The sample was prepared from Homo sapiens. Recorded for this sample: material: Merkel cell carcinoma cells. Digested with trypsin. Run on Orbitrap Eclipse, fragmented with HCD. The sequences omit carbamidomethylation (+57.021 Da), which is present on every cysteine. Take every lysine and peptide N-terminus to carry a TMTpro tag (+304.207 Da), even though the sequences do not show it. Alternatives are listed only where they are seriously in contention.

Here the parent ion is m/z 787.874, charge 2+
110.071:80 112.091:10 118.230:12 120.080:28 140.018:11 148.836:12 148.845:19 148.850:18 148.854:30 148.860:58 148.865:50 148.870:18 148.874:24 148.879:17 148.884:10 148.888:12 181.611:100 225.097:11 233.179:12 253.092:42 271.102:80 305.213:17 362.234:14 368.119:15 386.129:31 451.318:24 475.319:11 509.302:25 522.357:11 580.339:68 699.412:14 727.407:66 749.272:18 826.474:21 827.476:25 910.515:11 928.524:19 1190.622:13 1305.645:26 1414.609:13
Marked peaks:
y2: 271.10
y3: 386.13
y6: 749.27
b1: 362.23
b2: 509.30
b3: 580.34
b4: 727.41
b5: 826.47
y2-H2O: 253.09
y3-H2O: 368.12
a4: 699.41
immonium H: 110.07
immonium F: 120.08
cleaved tag: 305.21
Assignment: GFAFVTFDDHD (0.99)
Mods: only the fixed ones | Elemental formula: C67[13C]7H100N14[15N]2O22 | Theoretical neutral mass: 1573.7374 Da | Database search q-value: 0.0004